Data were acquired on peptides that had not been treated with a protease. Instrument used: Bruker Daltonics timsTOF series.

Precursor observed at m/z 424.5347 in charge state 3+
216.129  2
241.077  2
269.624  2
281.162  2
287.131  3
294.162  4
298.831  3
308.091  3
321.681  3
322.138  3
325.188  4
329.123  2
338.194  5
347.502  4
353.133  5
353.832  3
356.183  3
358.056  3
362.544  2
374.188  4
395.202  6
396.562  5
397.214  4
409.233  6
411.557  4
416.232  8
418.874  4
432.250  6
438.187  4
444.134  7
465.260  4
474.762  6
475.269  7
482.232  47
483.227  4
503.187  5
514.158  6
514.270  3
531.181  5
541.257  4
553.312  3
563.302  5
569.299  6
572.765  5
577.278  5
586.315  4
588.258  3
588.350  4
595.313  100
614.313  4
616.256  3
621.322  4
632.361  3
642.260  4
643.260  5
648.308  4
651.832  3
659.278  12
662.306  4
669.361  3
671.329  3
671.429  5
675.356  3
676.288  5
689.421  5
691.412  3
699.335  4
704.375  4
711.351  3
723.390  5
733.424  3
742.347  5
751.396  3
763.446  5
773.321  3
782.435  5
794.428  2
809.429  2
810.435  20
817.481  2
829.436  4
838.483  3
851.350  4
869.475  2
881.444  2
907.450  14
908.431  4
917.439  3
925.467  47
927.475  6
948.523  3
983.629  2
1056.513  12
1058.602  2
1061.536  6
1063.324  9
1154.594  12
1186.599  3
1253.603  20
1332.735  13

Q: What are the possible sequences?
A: QSMDSKLSGRY
Est. probability: 0.99
Could also be: none close

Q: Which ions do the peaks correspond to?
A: [(595.313, "y5"), (482.232, "y4"), (925.467, "y8"), (810.435, "y7"), (907.450, "y8-18"), (659.278, "b6-18"), (1056.513, "y9"), (395.202, "y3"), (723.390, "y6"), (531.181, "b5-18"), (908.431, "y8-17"), (418.874, "precursor-17^3+"), (397.214, "y7-17^2+"), (483.227, "y4 isotope"), (773.321, "b7-17"), (329.123, "b3-18"), (216.129, "SK internal")]